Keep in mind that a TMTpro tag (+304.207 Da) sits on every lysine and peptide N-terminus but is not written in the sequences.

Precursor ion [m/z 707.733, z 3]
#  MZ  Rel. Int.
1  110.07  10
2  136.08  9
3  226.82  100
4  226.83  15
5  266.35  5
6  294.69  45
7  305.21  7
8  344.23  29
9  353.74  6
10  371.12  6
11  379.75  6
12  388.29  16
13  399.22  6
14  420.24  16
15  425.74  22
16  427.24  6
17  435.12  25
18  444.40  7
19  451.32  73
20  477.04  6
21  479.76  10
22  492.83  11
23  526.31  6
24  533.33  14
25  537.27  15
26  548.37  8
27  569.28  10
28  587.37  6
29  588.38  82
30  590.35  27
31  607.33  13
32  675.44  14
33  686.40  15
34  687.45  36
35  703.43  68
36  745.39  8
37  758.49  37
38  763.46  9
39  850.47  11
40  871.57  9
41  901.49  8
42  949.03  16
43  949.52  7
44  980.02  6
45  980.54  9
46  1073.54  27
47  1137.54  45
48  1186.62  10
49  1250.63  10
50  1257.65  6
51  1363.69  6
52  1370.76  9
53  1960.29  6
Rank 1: DIGIM(+15.99)DGDLLAVHK (99%)
Theoretical neutral mass: 2120.1797 Da | Matched intensity: 65% | Residues whose order the peaks leave open: D6-D8
Peaks accounted for: 110.07 is immonium H | 294.69 is y2 2+ | 305.21 is intact tag | 344.23 is y3 2+ | 379.75 is y4 2+ | 420.24 is b1 | 435.12 is int(M(+15.99)DGD) | 451.32 is y1 | 492.83 is y6 2+ | 533.33 is b2 | 588.38 is y2 | 590.35 is b3 | 675.44 is a4 | 686.40 is parent-CH4SO 3+ | 687.45 is y3 | 703.43 is b4 | 758.49 is y4 | 850.47 is b5 | 871.57 is y5 | 901.49 is b6-CH4SO | 1073.54 is b8-CH4SO | 1137.54 is b8 | 1186.62 is b9-CH4SO | 1250.63 is b9 | 1370.76 is b11-CH4SO

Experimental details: The sample was digested using trypsin. For these measurements the instrument was Orbitrap Fusion Lumos.